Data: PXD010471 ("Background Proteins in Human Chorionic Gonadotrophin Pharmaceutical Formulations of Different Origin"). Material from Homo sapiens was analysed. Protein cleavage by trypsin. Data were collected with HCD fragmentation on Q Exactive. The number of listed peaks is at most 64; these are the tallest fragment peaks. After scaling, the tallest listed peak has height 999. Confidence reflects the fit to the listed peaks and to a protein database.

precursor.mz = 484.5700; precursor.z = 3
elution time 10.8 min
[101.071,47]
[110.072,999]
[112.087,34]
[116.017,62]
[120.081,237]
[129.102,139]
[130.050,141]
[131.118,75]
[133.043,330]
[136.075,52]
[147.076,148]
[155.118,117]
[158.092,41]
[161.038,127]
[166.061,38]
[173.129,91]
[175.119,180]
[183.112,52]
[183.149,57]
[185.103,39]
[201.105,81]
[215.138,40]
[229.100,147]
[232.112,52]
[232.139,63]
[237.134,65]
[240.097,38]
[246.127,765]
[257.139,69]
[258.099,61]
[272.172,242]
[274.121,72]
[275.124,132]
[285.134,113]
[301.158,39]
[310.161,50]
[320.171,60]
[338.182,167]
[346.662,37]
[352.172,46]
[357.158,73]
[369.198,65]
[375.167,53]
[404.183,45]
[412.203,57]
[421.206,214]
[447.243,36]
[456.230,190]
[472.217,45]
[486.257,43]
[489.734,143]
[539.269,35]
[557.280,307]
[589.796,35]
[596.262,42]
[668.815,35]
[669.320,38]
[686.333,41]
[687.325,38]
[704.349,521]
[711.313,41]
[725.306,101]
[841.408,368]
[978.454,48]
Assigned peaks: 175.119 is y1 +R, 232.139 is y2 +G, 369.198 is y3 +H, 185.103 is y3(2+), 456.230 is y4 +S, 557.280 is y5 +T, 704.349 is y6 +F, 841.408 is y7 +H, 421.206 is y7(2+), 978.454 is y8 +H, 489.734 is y8(2+), 539.269 is y9(2+) +V, 589.796 is y10(2+) +T, 274.121 is b2 +C(cam)L, 375.167 is b3 +T, 158.092 is y1-NH3, 352.172 is y3-NH3, 686.333 is y6-H2O, 687.325 is y6-NH3, 412.203 is y7-H2O(2+), 357.158 is b3-H2O, 133.043 is a1, 246.127 is a2, 215.138 is internal-LT, 237.134 is internal-VH, 257.139 is internal-HF-CO, 275.124 is internal-HH, 285.134 is internal-HF, 320.171 is internal-TVH-H2O, 338.182 is internal-TVH, 110.072 is immonium H, 112.087 is immonium R-NH3, 120.081 is immonium F
Possible identities:
- C(cam)LTVHHFTSHGR | very strong
Elemental formula: C62H94N22O17S | Monoisotopic mass: 1450.6888 Da | Mass error: -0.4 ppm | Intensity explained: 71% | Backbone bonds with an ion: 10 of 11 | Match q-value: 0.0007 | Protein's organism: Homo sapiens | Precursor neutral mass: 1450.688 Da | Stretches of unproven order: C1-L2